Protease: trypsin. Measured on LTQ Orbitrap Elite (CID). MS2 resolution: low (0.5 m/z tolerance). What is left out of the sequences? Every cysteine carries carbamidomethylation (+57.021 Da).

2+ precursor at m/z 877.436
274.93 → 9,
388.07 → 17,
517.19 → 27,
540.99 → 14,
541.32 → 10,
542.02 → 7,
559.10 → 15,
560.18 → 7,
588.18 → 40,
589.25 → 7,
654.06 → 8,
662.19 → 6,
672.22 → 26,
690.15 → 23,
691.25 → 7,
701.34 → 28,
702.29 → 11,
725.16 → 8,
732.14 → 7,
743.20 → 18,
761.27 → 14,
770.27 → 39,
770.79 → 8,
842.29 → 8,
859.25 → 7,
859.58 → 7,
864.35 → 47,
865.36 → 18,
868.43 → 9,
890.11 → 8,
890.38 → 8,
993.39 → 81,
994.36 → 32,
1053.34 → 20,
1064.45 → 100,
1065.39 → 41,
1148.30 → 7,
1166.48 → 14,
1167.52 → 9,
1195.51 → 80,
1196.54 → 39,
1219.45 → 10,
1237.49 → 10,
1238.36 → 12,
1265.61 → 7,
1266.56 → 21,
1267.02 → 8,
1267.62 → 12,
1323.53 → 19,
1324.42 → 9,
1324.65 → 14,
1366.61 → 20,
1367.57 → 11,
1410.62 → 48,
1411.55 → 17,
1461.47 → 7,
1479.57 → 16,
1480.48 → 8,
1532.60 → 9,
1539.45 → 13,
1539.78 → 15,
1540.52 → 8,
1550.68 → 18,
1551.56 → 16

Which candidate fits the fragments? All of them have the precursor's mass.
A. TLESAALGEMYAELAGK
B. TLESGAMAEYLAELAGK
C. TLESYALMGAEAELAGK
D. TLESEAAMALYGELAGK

It's B: TLESGAMAEYLAELAGK. Matched b and y ions by option: 15 for A, 25 for B, 14 for C and 14 for D.

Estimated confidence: 99%
Annotation:
| m/z | ion |
|---|---|
| 274.93 | y3 +AGK |
| 388.07 | y4 +L |
| 517.19 | y5 +E |
| 588.18 | y6 +A |
| 701.34 | y7 +L |
| 864.35 | y8 +Y |
| 993.39 | y9 +E |
| 1064.45 | y10 +A |
| 1195.51 | y11 +M |
| 1266.56 | y12 +A |
| 1323.53 | y13 +G |
| 1410.62 | y14 +S |
| 770.27 | y15^2 +E |
| 559.10 | b6 |
| 690.15 | b7 +M |
| 761.27 | b8 +A |
| 890.38 | b9 +E |
| 1053.34 | b10 +Y |
| 1166.48 | b11 +L |
| 1237.49 | b12 +A |
| 1366.61 | b13 +E |
| 1479.57 | b14 +L |
| 1550.68 | b15 +A |
| 672.22 | b7-H2O |
| 743.20 | b8-H2O |
| 1148.30 | b11-H2O |
| 1219.45 | b12-H2O |
| 1461.47 | b14-H2O |
| 1532.60 | b15-H2O |
| 868.43 | parent-H2O^2 |
| 560.18 | b6 13C |
| 589.25 | y6 13C |
| 691.25 | b7 13C |
| 702.29 | y7 13C |
| 865.36 | y8 13C |
| 994.36 | y9 13C |
| 1065.39 | y10 13C |
| 1167.52 | b11 13C |
| 1196.54 | y11 13C |
| 1324.42 | y13 13C |
| 1367.57 | b13 13C |
| 1411.55 | y14 13C |
| 1480.48 | b14 13C |
| 1551.56 | b15 13C |